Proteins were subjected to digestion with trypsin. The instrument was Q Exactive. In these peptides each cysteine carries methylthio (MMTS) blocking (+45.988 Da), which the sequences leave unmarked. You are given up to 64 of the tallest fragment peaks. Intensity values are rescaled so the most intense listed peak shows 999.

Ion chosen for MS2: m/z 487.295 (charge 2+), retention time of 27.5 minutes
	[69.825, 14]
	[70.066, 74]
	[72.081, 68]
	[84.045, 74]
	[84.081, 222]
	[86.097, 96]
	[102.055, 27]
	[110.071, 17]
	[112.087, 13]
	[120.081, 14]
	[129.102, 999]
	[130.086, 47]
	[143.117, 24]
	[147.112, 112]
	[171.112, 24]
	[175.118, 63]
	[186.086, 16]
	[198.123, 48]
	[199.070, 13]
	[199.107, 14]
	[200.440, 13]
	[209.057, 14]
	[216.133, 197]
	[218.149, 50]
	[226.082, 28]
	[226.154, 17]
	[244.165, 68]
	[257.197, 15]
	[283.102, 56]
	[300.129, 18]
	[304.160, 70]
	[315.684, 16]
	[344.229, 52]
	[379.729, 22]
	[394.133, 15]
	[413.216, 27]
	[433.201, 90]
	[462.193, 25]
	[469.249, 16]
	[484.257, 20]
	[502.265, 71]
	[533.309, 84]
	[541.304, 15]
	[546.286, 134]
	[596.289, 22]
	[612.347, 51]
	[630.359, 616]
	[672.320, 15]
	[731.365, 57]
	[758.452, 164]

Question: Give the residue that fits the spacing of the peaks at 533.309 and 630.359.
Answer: The residue matching the gap of 97.050 is proline (P), residue mass 97.053.

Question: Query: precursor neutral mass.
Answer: (m/z − 1.00728) × 2 = 972.575 Da.

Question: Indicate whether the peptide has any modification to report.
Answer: No, none.

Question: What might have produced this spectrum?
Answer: SKKPPAFAK, confident, 99%

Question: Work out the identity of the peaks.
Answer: imm. P 70.066; imm. K-NH3 84.081; imm. F 120.081; y1-H2O+ 129.102; y1-NH3+ 130.086; y1+ 147.112; b2-H2O+ 198.123; b2-NH3+ 199.107; b2+ 216.133; y2+ 218.149; y6++ 315.684; b3+ 344.229; y7++ 379.729; int. PPAF 413.216; int. PPAFA 484.257; y5+ 533.309; y6+ 630.359; y7+ 758.452

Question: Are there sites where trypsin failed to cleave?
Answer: 1 found, after K2.

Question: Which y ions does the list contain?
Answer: y1, y2, y5, y6 and y7.

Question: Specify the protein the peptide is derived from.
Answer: Eukaryotic peptide chain release factor GTP-binding subunit (SUP35, P05453), residues 629 to 637.

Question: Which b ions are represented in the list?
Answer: b2 and b3.